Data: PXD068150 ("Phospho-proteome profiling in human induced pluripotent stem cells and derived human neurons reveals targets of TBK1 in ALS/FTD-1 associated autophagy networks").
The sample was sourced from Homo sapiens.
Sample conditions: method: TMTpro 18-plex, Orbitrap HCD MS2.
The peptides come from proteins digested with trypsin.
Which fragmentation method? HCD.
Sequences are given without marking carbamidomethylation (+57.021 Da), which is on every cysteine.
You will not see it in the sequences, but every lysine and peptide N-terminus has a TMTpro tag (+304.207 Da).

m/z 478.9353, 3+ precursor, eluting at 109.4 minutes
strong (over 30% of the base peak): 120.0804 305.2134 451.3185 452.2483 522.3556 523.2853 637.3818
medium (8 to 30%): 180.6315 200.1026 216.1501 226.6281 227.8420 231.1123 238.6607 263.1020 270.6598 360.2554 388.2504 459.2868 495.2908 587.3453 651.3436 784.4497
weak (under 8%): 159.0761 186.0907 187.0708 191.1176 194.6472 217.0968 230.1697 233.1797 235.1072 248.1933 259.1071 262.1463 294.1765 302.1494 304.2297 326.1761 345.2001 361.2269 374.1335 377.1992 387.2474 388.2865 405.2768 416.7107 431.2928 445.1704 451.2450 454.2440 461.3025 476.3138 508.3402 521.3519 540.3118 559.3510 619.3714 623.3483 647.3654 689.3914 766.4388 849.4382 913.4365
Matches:
1. M[+15.9949]AQFDAK, very strong
PTMs: oxidation on M1
Calculated mass: 1433.7834 Da
Matched intensity: 68%
Observed mass: 1433.784 Da
Annotated peaks: 120.0804 -> F immonium; 452.2483 -> b1; 451.3185 -> y1; 522.3556 -> y2; 637.3818 -> y3; 523.2853 -> b2; 305.2134 -> whole tag; 651.3436 -> b3; 784.4497 -> y4; 459.2868 -> b2-CH4SO; 587.3453 -> b3-CH4SO; 263.1020 -> internal FD; 495.2908 -> a2; 200.1026 -> internal AQ; 159.0761 -> internal DA-CO; 619.3714 -> y3-H2O; 623.3483 -> a3; 235.1072 -> internal FD-CO; 766.4388 -> y4-H2O; 913.4365 -> b5; 849.4382 -> b5-CH4SO; 187.0708 -> internal DA